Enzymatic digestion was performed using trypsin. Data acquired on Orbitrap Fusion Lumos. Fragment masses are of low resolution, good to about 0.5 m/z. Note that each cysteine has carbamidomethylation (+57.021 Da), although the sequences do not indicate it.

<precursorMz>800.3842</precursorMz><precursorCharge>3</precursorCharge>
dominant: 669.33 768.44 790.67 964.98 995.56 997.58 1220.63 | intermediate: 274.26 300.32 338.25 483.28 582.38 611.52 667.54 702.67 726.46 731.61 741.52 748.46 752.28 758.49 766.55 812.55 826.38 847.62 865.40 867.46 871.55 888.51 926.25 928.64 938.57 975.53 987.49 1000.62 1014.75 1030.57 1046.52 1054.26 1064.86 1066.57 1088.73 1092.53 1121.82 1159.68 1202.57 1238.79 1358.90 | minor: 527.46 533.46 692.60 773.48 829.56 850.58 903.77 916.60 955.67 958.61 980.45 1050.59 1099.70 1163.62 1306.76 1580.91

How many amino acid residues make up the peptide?
22 residues in total.

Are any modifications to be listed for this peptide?
The answer is no.

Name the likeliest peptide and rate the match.
* AVEIQNDTEYGLAGAVVSEDYR	99%

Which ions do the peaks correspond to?
300.32: b3; 338.25: y2; 582.38: y4; 667.54: b12^2; 669.33: y5; 731.61: b14^2; 768.44: y6; 867.46: y7; 871.55: b8; 938.57: y8; 964.98: b19-H2O^2; 995.56: y9; 1000.62: b9; 1050.59: y19^2; 1066.57: y10; 1163.62: b10; 1202.57: b11-H2O; 1220.63: b11

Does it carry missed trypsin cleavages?
No site was missed.

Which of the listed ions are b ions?
b3, b8, b9, b10, b11, b12 and b14.

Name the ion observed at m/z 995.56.
Peak at m/z 995.56, assigned y9: the last 9 residues (GAVVSEDYR), charge 1+.